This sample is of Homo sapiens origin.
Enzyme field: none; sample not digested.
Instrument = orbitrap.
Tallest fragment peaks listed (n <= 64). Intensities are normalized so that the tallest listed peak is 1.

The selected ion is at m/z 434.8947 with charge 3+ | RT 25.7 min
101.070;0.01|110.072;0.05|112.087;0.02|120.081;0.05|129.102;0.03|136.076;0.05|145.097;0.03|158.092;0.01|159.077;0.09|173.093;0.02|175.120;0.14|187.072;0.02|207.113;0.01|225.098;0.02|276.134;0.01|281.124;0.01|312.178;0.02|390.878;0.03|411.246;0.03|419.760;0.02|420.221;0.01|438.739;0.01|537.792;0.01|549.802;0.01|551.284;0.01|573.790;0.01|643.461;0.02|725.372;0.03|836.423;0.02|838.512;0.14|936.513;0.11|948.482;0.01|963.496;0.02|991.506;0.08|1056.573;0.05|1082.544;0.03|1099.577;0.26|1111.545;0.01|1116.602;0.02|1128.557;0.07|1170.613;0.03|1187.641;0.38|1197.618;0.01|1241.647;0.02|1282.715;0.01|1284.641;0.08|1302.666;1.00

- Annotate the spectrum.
  y1 = 175.120; y2 = 312.178; y6 = 838.512; y6^2 = 419.760; y8 = 1116.602; y9 = 1187.641; b2 = 187.072; b8 = 991.506; b9 = 1128.557; y1-NH3 = 158.092; y6-NH3^2 = 411.246; y7-NH3 = 936.513; y8-NH3 = 1099.577; y8-H2O^2 = 549.802; y9-NH3 = 1170.613; a2 = 159.077; a8 = 963.496; precursor = 1302.666; immonium H = 110.072; immonium R-NH3 = 112.087; immonium Y = 136.076

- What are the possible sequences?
  DAYDRLTRHR
Posterior probability: 0.98

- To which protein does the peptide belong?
  Beta-hexosaminidase subunit beta (HEXB, P07686), residues 524 to 533.

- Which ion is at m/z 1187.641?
  The ion at m/z 1187.641 is y9, corresponding to the last 9 residues (AYDRLTRHR), charge 1+.

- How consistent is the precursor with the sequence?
  Error in ppm: +2.6 (calculated m/z 434.8936).